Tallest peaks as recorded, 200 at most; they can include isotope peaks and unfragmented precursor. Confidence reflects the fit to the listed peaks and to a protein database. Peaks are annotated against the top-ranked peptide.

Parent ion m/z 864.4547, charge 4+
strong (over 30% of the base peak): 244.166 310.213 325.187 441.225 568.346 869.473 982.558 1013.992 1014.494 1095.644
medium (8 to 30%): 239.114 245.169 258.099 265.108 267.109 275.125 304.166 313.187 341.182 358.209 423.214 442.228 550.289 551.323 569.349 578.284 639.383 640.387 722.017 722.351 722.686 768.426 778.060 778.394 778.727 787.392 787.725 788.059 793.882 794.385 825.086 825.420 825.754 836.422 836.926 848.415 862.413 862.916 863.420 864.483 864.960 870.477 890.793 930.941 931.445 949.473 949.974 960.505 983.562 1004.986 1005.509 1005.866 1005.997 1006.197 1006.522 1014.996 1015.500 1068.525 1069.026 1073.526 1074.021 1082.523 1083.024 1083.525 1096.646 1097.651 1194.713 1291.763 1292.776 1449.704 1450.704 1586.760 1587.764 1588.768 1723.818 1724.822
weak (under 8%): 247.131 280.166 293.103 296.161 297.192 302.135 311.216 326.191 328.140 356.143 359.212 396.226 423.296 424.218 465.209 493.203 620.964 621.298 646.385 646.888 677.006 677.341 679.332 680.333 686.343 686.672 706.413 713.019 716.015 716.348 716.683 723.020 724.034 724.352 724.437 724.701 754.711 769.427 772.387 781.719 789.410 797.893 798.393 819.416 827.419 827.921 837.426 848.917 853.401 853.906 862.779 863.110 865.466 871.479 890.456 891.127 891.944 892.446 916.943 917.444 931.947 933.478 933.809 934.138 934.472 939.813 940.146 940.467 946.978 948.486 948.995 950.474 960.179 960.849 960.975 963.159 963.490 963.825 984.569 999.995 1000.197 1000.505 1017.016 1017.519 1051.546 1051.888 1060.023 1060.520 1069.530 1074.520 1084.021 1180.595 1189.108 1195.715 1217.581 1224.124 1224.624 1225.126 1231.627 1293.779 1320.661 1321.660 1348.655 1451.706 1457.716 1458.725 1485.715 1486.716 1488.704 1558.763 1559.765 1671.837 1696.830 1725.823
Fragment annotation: 239.114 internal-HT, 244.166 y2, 245.169 y2 iso1, 247.131 internal-HH-CO, 267.109 internal-EH, 275.125 internal-HH, 302.135 internal-TEA, 304.166 b2, 310.213 internal-PVL, 311.216 internal-PVL iso1, 325.187 internal-PLN, 326.191 internal-PLN iso1, 328.140 internal-W[+3.9949]H, 341.182 y3-NH3, 356.143 internal-PEE, 358.209 y3, 359.212 y3 iso1, 396.226 internal-APLN, 423.214 b3-H2O, 423.296 internal-PVLL, 424.218 b3-H2O iso1, 441.225 b3, 442.228 b3 iso1, 493.203 internal-PEEH, 550.289 a4, 551.323 y5-NH3, 568.346 y5, 569.349 y5 iso1, 578.284 b4, 639.383 y6, 640.387 y6 iso1, 646.385 y12(2+), 646.888 y12(2+) iso1, 679.332 b5, 680.333 b5 iso1, 722.017 b17(3+), 722.351 b17(3+) iso1, 722.686 b17(3+) iso2, 723.020 b17(3+) iso3, 768.426 y7, 769.427 y7 iso1, 787.392 b19(3+), 787.725 b19(3+) iso1, 788.059 b19(3+) iso2, 825.086 b20(3+), 825.420 b20(3+) iso1, 825.754 b20(3+) iso2, 827.419 b13-H2O(2+), 827.921 b13-H2O(2+) iso1, 836.422 b13(2+), 836.926 b13(2+) iso1, 837.426 b13(2+) iso2, 862.779 b21(3+), 863.110 b21(3+) iso1, 869.473 y8, 870.477 y8 iso1, 871.479 y8 iso2, 940.467 b15-H2O(2+), 949.473 b15(2+), 949.974 b15(2+) iso1, 950.474 b15(2+) iso2, 963.159 b24(3+), 963.490 b24(3+) iso1, 963.825 b24(3+) iso2, 982.558 y9, 983.562 y9 iso1, 984.569 y9 iso2, 1004.986 b16-H2O(2+), 1013.992 b16(2+), 1014.494 b16(2+) iso1, 1014.996 b16(2+) iso2, 1015.500 b16(2+) iso3, 1073.526 b17-H2O(2+), 1074.021 b17-H2O(2+) iso1, 1074.520 b17-H2O(2+) iso2, 1082.523 b17(2+), 1083.024 b17(2+) iso1, 1083.525 b17(2+) iso2, 1084.021 b17(2+) iso3, 1095.644 y10, 1096.646 y10 iso1, 1097.651 y10 iso2, 1194.713 y11, 1195.715 y11 iso1, 1291.763 y12, 1292.776 y12 iso1, 1293.779 y12 iso2, 1671.837 b13
What it could be:
* IW[+3.9949]HHTFYNELRVAPEEHPVLLTEAPLNPK: 85%
* none of these: 15%
Elemental formula: C160H240N42O44
Monoisotopic mass: 3453.7834 Da
Cleavages seen: 17 of 28
From protein: Beta actin (A4D0I0)
Residues: 85-113
Measured neutral mass: 3453.790 Da
Order taken from the database: I1-W2, F6-A13, P14-E15, P25-L26, P28-K29

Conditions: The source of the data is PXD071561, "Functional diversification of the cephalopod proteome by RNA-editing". Species sampled: Doryteuthis pealeii. Proteins were subjected to digestion with trypsin. MS instrument: Orbitrap Exploris 480 | fragmentation: HCD.